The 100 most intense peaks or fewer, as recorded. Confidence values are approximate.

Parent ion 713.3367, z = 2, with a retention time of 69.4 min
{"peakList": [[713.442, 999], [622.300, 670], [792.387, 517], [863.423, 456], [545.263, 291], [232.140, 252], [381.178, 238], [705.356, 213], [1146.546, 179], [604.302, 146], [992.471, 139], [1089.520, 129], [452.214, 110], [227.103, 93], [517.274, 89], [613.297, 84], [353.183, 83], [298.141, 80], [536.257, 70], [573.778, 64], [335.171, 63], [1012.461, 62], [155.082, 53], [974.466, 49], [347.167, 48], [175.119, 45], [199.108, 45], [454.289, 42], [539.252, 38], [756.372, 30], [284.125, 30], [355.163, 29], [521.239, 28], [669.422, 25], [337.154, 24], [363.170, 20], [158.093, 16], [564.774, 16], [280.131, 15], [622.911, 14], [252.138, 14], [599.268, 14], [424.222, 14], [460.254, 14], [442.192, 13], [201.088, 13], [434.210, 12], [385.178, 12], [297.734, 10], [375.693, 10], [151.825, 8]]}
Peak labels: y1 (175.119), y2 (232.140), y3 (347.167), y4 (460.254), y5 (517.274), y6 (604.302), y7 (705.356), y7^2 (353.183), y8 (792.387), y9 (863.423), y10 (992.471), y11 (1089.520), y11^2 (545.263), y12 (1146.546), y12^2 (573.778), y13^2 (622.300), b3 (280.131), b4 (337.154), b5 (434.210), y1-17 (158.093), y10-18 (974.466), y11-18^2 (536.257), y12-18^2 (564.774), y13-18^2 (613.297), a2 (155.082), a3 (252.138), int PE-28 (199.108), int EA (201.088), int PE (227.103), int GPE (284.125), int PEA (298.141), int GPEA (355.163), int PGPE (381.178), int PGPEA (452.214), int PGPEAS (539.252)
First choice: [Gln->pyro-Glu]-QAPGPEASTSGLDGR [0.99]
Calculated monoisotopic mass: 1424.6532 Da; Precursor error: +4.0 ppm; Cleavages seen: 13 of 14; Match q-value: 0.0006; Protein: K Homology domain-containing protein (CHLRE_02g110500v5, A0A2K3E2Z8); Species: Chlamydomonas reinhardtii; Residues the ladder does not order: Q1-A2

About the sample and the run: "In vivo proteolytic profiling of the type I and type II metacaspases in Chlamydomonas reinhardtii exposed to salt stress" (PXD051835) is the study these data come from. organism=Chlamydomonas reinhardtii. Cell lysis, protein N-termini and lysines butyrylated with light (wild type) or heavy 13C4 (mutant) NHS-butyrate, 1:1 mixing, ArgC-like trypsin digestion, SCX N-terminal peptide enrichment, methionine oxidation; nanoLC C18, Q Exactive HF DDA top-8. The proteins underwent trypsin digestion. Spectra were acquired on Q Exactive HF.